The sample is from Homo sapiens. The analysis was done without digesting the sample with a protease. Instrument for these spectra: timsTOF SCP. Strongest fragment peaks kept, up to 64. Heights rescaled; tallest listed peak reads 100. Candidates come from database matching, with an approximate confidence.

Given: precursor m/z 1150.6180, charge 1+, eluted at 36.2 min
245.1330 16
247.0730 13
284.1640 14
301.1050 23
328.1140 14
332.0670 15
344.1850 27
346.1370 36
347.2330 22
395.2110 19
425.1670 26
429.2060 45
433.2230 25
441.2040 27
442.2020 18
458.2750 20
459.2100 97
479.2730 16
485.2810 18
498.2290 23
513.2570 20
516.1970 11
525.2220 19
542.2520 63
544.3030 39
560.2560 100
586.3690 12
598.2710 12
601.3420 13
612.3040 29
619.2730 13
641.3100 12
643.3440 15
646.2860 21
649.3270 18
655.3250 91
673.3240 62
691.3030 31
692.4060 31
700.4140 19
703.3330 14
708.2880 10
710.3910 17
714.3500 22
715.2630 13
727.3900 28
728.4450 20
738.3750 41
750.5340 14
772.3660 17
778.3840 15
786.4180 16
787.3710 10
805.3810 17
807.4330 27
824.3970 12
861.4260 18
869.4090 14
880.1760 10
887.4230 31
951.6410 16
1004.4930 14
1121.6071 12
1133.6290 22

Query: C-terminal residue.
K (lysine).

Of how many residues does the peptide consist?
Length: 10 residues.

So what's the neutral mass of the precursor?
1149.611 Da [(m/z − 1.00728) × 1].

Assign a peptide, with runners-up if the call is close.
TIEDTLMTVK (secure, 99%)

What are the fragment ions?
560.2560 = b5, 459.2100 = b4, 655.3250 = b6-H2O, 542.2520 = b5-H2O, 673.3240 = b6, 887.4230 = b8-H2O, 692.4060 = y6, 344.1850 = b3, 807.4330 = y7, 347.2330 = y3, 1004.4930 = b9

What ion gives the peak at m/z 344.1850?
m/z 344.1850: b3, the first 3 residues (TIE), charge 1+.

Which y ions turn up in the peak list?
y3, y6 and y7.

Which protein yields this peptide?
Arfaptin-1 (ARFIP1, P53367), residues 249 to 258.

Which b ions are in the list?
b3, b4, b5, b6 and b9.